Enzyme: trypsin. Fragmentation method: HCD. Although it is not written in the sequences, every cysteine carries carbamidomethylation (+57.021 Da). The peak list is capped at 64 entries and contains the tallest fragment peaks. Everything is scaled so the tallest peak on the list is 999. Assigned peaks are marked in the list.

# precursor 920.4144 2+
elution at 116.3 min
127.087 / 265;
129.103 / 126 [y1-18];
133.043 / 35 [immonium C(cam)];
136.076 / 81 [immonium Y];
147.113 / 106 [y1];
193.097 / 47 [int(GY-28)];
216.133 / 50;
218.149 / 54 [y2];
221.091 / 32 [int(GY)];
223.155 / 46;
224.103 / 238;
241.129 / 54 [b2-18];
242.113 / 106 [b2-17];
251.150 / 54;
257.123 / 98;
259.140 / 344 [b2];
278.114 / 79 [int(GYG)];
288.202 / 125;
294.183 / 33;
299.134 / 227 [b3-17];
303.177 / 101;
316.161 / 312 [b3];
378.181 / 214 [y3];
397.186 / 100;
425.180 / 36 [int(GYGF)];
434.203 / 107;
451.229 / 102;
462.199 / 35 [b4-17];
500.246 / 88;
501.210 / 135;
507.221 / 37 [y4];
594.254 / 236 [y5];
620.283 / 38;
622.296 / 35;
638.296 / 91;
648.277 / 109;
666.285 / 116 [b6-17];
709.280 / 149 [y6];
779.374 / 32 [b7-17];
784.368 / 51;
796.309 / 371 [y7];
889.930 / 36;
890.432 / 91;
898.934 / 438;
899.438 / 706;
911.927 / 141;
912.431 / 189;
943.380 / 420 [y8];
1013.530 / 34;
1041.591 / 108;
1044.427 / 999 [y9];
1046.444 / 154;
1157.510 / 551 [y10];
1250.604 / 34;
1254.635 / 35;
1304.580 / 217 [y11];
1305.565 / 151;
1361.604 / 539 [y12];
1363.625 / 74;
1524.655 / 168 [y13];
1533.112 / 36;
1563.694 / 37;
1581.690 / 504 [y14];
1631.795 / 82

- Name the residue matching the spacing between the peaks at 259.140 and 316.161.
  A difference of 57.021 is observed; it matches glycine (G), residue mass 57.021.

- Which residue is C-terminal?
  Lysine, K.

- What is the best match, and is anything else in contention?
  1. (carb)-SKGYGFITFSDSECAK	90%
2. SK(carb)GYGFITFSDSECAK	10%
The doubt is over which residue is modified.

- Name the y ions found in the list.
  y1, y2, y3, y4, y5, y6, y7, y8, y9, y10, y11, y12, y13 and y14.

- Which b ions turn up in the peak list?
  b2 and b3.

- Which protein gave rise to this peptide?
  RNA-binding protein 39 (RBM39, Q14498), residues 290 to 305.